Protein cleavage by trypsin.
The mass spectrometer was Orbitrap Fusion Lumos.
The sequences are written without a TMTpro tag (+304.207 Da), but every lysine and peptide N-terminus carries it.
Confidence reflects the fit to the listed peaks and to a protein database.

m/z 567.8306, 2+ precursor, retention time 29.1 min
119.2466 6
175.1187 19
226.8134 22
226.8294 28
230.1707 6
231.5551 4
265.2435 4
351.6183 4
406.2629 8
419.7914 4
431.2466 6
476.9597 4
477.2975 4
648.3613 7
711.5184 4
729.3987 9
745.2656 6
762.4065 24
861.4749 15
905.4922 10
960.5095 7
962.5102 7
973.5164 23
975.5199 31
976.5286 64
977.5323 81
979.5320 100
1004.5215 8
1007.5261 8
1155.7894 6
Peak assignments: 175.1187 (y1) | 729.3987 (y7) | 406.2629 (b1) | 477.2975 (b2) | 648.3613 (b4) | 762.4065 (b5) | 861.4749 (b6)
Leading candidate: TANGNVVR - confident
Elemental formula: C41[13C]7H84N14[15N]2O15 | Monoisotopic mass: 1133.6478 Da | Intensity explained: 16% | Bonds covered: 6 of 7 | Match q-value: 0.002 | Observed mass: 1133.647 Da | Order not fixed by the main ion series: N3-G4